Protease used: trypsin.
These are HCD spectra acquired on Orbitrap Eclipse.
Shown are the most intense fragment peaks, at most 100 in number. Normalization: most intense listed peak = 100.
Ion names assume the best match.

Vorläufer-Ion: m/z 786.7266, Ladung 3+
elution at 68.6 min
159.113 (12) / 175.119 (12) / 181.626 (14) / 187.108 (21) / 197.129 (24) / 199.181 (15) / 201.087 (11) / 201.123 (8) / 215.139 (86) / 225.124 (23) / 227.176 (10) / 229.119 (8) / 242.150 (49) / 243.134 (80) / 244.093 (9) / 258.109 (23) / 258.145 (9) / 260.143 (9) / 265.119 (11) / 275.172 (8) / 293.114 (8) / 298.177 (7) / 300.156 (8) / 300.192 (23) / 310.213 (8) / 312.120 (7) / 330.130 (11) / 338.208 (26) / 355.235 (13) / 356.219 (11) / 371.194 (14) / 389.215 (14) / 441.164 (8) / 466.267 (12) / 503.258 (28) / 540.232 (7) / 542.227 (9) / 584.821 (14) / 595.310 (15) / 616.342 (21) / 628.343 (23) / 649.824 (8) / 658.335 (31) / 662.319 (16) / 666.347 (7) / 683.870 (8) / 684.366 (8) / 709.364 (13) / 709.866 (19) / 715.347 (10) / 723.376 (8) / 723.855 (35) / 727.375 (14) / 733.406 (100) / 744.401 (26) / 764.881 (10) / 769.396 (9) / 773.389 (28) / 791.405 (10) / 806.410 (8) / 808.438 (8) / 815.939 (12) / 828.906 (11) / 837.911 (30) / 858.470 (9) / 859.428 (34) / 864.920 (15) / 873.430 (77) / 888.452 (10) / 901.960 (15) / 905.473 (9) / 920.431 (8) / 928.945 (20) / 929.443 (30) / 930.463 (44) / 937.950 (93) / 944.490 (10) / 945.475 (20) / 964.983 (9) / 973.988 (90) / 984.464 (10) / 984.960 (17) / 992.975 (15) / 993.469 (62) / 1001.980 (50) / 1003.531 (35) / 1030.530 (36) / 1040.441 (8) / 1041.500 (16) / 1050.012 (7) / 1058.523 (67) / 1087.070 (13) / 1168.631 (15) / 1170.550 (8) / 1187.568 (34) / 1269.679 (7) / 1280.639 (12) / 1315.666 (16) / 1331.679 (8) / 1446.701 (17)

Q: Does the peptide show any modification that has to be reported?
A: Nope.

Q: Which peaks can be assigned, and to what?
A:
  275.172 y2+ +QK
  389.215 y3+ +N
  503.258 y4+ +N
  616.342 y5+ +L
  744.401 y6+ +Q
  859.428 y7+ +D
  930.463 y8+ +A
  1058.523 y9+ +Q
  1187.568 y10+ +E
  1315.666 y11+ +K
  658.335 y11++
  1446.701 y12+ +M
  723.855 y12++
  773.389 y13++ +V
  837.911 y14++ +E
  873.430 y15++ +A
  937.950 y16++ +E
  1001.980 y17++ +Q
  243.134 b2+ +EL
  356.219 b3+ +L
  258.145 y2-NH3+
  727.375 y6-NH3+
  1041.500 y9-NH3+
  1170.550 y10-NH3+
  649.824 y11-NH3++
  715.347 y12-NH3++
  764.881 y13-NH3++
  828.906 y14-H2O++
  864.920 y15-NH3++
  928.945 y16-H2O++
  929.443 y16-NH3++
  992.975 y17-H2O++
  993.469 y17-NH3++
  1050.012 y18-NH3++
  225.124 b2-H2O+
  338.208 b3-H2O+
  466.267 b4-H2O+
  595.310 b5-H2O+
  666.347 b6-H2O+
  215.139 a2+
  199.181 int LL-CO
  201.087 int EA
  201.123 int EV-CO
  227.176 int LL
  229.119 int EV
  242.150 int LQ
  244.093 int DQ
  258.109 int QE
  260.143 int MK
  300.156 int AEV
  312.120 int EAE-H2O
  330.130 int EAE
  355.235 int LLQ
  371.194 int LQE

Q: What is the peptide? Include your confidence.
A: ELLQEAEVMKEQADQLNNQK
Estimated confidence: 99%

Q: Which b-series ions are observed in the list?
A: b2 and b3.

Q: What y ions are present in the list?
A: y2, y3, y4, y5, y6, y7, y8, y9, y10, y11, y12, y13, y14, y15, y16 and y17.

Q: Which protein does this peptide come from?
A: Melanoma inhibitory activity protein 2 (LOC100768570, A0A9J7JU02), residues 832 to 851.

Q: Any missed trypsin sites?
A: Uncut after K10; total 1.